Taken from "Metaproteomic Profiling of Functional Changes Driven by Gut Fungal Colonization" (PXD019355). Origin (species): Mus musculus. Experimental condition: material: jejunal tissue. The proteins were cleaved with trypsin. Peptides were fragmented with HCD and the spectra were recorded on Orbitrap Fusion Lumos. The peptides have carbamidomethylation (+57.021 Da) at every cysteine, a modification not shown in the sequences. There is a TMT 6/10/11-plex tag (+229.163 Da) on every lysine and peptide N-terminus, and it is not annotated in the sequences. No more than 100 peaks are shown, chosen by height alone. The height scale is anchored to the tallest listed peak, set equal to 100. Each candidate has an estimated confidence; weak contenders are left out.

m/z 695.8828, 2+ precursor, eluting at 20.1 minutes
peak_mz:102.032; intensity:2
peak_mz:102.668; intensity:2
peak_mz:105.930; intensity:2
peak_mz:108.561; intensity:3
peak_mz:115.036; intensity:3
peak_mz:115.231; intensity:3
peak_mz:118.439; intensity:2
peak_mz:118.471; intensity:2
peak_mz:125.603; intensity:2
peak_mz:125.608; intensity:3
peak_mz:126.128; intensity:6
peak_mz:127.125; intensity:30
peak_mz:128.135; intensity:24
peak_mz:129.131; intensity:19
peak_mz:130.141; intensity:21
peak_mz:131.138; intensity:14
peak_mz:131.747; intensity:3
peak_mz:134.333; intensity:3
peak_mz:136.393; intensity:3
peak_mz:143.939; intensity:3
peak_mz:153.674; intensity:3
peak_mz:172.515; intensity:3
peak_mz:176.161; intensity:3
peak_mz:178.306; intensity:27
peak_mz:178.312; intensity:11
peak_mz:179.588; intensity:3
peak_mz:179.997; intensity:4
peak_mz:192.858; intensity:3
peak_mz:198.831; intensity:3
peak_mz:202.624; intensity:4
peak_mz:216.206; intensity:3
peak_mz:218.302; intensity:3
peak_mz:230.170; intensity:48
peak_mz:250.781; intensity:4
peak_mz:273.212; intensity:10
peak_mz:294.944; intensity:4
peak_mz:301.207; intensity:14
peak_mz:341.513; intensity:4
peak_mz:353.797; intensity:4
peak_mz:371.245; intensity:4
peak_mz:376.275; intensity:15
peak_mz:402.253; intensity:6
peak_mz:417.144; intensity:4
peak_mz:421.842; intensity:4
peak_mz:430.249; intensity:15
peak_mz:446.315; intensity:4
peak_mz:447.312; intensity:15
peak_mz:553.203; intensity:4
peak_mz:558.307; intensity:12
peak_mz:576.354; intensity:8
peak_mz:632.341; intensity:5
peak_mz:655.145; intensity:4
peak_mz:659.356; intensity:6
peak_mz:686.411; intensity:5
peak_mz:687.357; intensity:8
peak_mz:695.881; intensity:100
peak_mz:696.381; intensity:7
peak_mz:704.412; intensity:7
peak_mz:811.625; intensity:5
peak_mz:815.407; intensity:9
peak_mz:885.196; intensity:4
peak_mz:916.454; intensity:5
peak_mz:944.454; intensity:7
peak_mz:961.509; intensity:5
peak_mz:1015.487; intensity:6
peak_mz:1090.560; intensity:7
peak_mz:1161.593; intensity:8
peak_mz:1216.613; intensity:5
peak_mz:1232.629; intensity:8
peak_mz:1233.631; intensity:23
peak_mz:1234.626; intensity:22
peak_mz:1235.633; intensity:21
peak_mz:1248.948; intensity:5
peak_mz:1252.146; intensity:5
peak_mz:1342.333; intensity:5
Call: AEQEQEAK
Certainty: 99%
PTMs: only the fixed ones; Monoisotopic mass: 1389.7506 Da; Precursor error: +0.4 ppm; Protein match: Ran-binding protein 3 (Ranbp3, Q9CT10); Taxon: Mus musculus
Labelled peaks: reporter ion = 126.13, reporter ion = 127.13, reporter ion = 128.14, reporter ion = 129.13, reporter ion = 130.14, reporter ion = 131.14, intact tag = 230.17, a1 = 273.21, b1 = 301.21, y1 = 376.28, a2 = 402.25, b2 = 430.25, y2 = 447.31, b3 = 558.31, y3 = 576.35, p^2 = 695.88, p^2 13C = 696.38, y4 = 704.41, b5 = 815.41, a6 = 916.45, b6 = 944.45, y6 = 961.51, b7 = 1015.49, y7 = 1090.56